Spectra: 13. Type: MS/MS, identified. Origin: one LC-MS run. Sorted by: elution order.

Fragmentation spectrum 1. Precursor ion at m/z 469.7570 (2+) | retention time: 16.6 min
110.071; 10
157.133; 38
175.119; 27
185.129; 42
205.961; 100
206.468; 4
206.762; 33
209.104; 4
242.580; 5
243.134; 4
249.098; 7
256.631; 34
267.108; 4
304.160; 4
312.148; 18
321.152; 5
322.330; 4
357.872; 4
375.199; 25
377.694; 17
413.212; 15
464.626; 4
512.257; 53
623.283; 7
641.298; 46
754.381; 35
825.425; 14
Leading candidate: LALEHAER, probability 99%
Mods: none | Intensity explained: 72% | Protein: DNA-directed RNA polymerase subunit Rpo4 (rpo4, Q8U216)
Marked peaks: 175.119 y1, 304.160 y2, 375.199 y3, 512.257 y4, 256.631 y4^2, 641.298 y5, 321.152 y5^2, 754.381 y6, 377.694 y6^2, 825.425 y7, 413.212 y7^2, 185.129 b2, 623.283 y5-H2O, 312.148 y5-H2O^2, 157.133 a2, 209.104 int(HA), 243.134 int(LE), 249.098 int(EH-H2O), 267.108 int(EH), 110.071 imm H

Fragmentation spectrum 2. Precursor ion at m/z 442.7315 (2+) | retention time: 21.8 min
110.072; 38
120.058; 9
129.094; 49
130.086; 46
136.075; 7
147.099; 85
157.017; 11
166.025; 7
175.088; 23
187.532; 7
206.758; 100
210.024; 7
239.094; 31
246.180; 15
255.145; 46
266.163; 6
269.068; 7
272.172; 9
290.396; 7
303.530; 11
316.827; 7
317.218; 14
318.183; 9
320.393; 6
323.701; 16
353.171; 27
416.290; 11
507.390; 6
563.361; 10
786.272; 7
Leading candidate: SSM(ox)FVAVK, probability 99%
Mods: oxidation on M3 | Intensity explained: 15% | Protein: Small ribosomal subunit protein uS19 (rps19, Q8U002)
Marked peaks: 246.180 y2, 317.218 y3, 416.290 y4, 563.361 y5, 130.086 y1-NH3

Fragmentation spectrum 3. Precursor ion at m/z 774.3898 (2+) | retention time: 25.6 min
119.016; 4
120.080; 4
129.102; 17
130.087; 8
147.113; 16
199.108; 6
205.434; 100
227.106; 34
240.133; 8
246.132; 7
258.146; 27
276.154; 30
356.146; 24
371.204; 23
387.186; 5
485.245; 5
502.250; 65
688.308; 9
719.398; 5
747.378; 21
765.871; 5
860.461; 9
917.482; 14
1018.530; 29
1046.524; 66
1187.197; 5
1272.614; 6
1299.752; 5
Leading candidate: RVDGTAFIGEPEEK, probability 99%
Mods: none | Intensity explained: 68% | Protein: DNA-directed RNA polymerase subunit beta (PF1564, Q8U0M3)
Marked peaks: 147.113 y1, 276.154 y2, 502.250 y4, 688.308 y6, 371.204 b3, 747.378 b7, 860.461 b8, 917.482 b9, 1046.524 b10, 1272.614 b12, 129.102 y1-H2O, 130.087 y1-NH3, 258.146 y2-H2O, 387.186 y3-H2O, 1018.530 a10, 765.871 precursor-NH3^2, 356.146 int(EPE), 120.080 imm F

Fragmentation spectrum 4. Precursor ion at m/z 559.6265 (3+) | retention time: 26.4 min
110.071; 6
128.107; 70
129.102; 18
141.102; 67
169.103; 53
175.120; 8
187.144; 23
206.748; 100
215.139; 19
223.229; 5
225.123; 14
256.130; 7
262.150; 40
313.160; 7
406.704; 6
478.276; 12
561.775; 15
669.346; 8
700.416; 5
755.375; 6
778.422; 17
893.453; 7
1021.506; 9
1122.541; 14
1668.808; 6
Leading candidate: APATTITQDGKDFGVR, probability 90%
Mods: none | Intensity explained: 28% | Protein: Glutaredoxin-like protein (PF0094, E7FHW3)
Marked peaks: 175.120 y1, 478.276 y4, 778.422 y7, 893.453 y8, 1021.506 y9, 1122.541 y10, 561.775 y10^2, 141.102 a2

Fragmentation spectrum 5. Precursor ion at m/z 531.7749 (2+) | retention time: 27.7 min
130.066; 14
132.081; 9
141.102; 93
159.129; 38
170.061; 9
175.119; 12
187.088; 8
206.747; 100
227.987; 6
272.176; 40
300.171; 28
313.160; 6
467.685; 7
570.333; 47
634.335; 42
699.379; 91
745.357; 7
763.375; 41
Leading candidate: IWEGAAM(ox)IR, probability 90%
Mods: oxidation on M7 | Intensity explained: 52% | Protein: Pyridoxal 5'-phosphate synthase subunit PdxS (pdxS, Q8U0Q6)
Marked peaks: 175.119 y1, 634.335 y6, 763.375 y7, 300.171 b2, 570.333 y6-CH4SO, 699.379 y7-CH4SO, 745.357 y7-H2O, 272.176 a2

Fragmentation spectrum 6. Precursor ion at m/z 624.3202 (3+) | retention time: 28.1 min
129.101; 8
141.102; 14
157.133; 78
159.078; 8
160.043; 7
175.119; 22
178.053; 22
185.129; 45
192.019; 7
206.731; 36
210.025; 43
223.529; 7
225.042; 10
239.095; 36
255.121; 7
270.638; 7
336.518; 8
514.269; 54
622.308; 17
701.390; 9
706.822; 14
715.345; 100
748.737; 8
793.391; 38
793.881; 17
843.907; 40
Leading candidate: ALTGVWTDTHSEELRR, probability 90%
Mods: none | Intensity explained: 61% | Protein: Translation initiation factor 2 subunit gamma (eif2g, Q8U082)
Marked peaks: 175.119 y1, 514.269 y8^2, 622.308 y10^2, 715.345 y11^2, 793.391 y13^2, 843.907 y14^2, 185.129 b2, 157.133 a2, 159.078 int(TG)

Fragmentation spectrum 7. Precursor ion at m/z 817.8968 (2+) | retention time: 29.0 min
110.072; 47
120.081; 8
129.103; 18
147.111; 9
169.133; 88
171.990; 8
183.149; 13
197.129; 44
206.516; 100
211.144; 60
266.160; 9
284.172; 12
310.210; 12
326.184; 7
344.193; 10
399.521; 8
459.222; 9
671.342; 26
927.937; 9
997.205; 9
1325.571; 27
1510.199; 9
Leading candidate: IPVFDNYDTNTAHK, probability 90%
Mods: none | Intensity explained: 48% | Protein: S-layer protein (PFDSM3638_07005, A0A5C0XQN4)
Marked peaks: 147.111 y1, 284.172 y2, 671.342 y6, 1325.571 y11, 211.144 b2, 310.210 b3, 129.103 y1-H2O, 266.160 y2-H2O, 183.149 a2, 344.193 int(PVF), 459.222 int(PVFD), 110.072 imm H, 120.081 imm F

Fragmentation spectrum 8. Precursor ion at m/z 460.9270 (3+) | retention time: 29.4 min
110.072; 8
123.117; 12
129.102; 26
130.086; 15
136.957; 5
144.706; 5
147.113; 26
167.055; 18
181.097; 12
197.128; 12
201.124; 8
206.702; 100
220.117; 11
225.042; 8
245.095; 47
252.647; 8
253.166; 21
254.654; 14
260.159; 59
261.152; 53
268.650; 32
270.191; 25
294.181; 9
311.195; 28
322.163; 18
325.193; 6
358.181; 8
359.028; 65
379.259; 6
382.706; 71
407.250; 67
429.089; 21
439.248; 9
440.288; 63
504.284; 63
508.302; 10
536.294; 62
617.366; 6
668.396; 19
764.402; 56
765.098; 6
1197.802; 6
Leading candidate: IRHEIDLPM(ox)LK, probability 99%
Mods: oxidation on M9 | Intensity explained: 58% | Protein: Oxidative cyclase (PF0041, Q8U4N9)
Marked peaks: 147.113 y1, 504.284 y4, 252.647 y4^2, 617.366 y5, 270.191 b2, 407.250 b3, 536.294 b4, 268.650 b4^2, 325.193 b5^2, 764.402 b6, 382.706 b6^2, 439.248 b7^2, 129.102 y1-H2O, 130.086 y1-NH3, 440.288 y4-CH4SO, 668.396 y6-CH4SO, 253.166 b2-NH3, 379.259 a3, 508.302 a4, 245.095 int(PM(ox)), 358.181 int(LPM(ox)), 110.072 imm H

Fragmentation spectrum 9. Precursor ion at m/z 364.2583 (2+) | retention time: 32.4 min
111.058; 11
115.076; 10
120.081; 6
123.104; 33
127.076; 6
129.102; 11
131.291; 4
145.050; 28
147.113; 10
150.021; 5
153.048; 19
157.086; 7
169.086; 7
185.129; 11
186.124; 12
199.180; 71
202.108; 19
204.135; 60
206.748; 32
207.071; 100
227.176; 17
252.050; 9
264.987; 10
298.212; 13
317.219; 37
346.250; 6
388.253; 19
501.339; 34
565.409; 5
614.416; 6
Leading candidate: IILAIGK, probability 98%
Mods: none | Intensity explained: 49%
Marked peaks: 147.113 y1, 204.135 y2, 317.219 y3, 388.253 y4, 501.339 y5, 614.416 y6, 227.176 b2, 129.102 y1-H2O, 186.124 y2-H2O, 199.180 a2, 185.129 int(LA), 298.212 int(ILA)

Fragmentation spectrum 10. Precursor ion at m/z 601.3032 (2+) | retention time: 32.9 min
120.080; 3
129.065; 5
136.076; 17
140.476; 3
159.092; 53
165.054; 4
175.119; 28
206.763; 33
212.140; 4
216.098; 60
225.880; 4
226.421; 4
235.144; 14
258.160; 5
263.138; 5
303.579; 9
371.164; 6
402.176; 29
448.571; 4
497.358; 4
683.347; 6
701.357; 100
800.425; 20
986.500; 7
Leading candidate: TNWVPSLNDR, probability 90%
Mods: none | Intensity explained: 71%
Marked peaks: 175.119 y1, 701.357 y6, 800.425 y7, 986.500 y8, 216.098 b2, 402.176 b3, 683.347 y6-H2O, 159.092 imm W

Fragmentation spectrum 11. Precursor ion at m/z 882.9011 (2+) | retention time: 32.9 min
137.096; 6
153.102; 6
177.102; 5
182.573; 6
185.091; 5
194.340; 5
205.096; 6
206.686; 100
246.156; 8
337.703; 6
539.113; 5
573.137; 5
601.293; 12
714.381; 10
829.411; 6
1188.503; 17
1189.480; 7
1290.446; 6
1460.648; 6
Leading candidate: GFTTGIDDEDLPEEAR, probability 90%
Mods: none | Intensity explained: 28%
Marked peaks: 246.156 y2, 601.293 y5, 714.381 y6, 829.411 y7, 1188.503 y10, 205.096 b2, 177.102 a2

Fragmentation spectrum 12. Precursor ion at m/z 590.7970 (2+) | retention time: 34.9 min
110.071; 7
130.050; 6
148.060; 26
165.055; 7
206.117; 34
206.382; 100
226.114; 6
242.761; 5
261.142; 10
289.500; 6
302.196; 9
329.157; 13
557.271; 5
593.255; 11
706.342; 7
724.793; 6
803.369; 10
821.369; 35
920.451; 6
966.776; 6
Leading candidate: YLDNSIDVNK, probability 90%
Mods: none | Intensity explained: 22% | Protein: Vitamin B12-dependent ribonucleoside-diphosphate reductase (rnr, E7FHX6)
Marked peaks: 593.255 b5, 706.342 b6, 821.369 b7, 920.451 b8, 803.369 b7-H2O

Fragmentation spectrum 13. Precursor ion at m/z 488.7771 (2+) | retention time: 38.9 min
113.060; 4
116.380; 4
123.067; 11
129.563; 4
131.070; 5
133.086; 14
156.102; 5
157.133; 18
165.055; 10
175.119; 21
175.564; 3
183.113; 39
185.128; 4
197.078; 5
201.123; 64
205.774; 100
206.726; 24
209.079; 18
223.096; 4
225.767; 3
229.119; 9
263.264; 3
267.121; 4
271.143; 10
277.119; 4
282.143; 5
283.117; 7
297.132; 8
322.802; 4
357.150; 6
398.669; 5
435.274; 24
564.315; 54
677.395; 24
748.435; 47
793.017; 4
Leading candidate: EVAIEFLR, probability 99%
Mods: none | Intensity explained: 48%
Marked peaks: 175.119 y1, 435.274 y3, 564.315 y4, 677.395 y5, 748.435 y6, 229.119 b2, 282.143 b3-H2O, 201.123 a2, 157.133 int(AI-CO), 185.128 int(AI), 277.119 int(EF)

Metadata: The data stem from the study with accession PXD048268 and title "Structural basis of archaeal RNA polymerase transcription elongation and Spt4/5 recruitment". Sample origin: Pyrococcus furiosus. Sample conditions: strain: HisOnly; material: His-tag affinity eluate from cell lysate; genotype: plasmid expressing 6xHis-tag only; treatment: pulldown bait: His-tag only (control); time: 12 hours growth; medium: half-strength SME with yeast extract, peptone, pyruvate; setting: 95 °C, anaerobic. Protein digestion was performed with trypsin. Instrument: Q Exactive HF.